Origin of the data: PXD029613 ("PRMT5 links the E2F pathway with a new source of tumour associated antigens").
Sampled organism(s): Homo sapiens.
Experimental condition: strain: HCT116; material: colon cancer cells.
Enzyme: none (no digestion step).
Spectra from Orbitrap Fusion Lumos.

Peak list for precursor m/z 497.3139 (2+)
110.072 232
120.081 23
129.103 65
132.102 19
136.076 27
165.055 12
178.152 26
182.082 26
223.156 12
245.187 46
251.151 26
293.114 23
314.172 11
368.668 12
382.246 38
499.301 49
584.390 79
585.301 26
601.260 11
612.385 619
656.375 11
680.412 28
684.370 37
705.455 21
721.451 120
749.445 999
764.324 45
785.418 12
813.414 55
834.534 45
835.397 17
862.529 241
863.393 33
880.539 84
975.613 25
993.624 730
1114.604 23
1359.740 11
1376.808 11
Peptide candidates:
1) TQRLLHLL, probability 80%
Measured neutral mass: 992.613 Da
Assignments:
| m/z | ion |
|---|---|
| 110.072 | imm(H) |
| 132.102 | y1 |
| 223.156 | int(LH-28) |
| 245.187 | y2 |
| 251.151 | int(LH) |
| 382.246 | y3 |
| 499.301 | b4 |
| 584.390 | a5 |
| 612.385 | b5 |
| 721.451 | a6 |
| 749.445 | b6 |
| 834.534 | a7 |
| 862.529 | b7 |
| 993.624 | prec |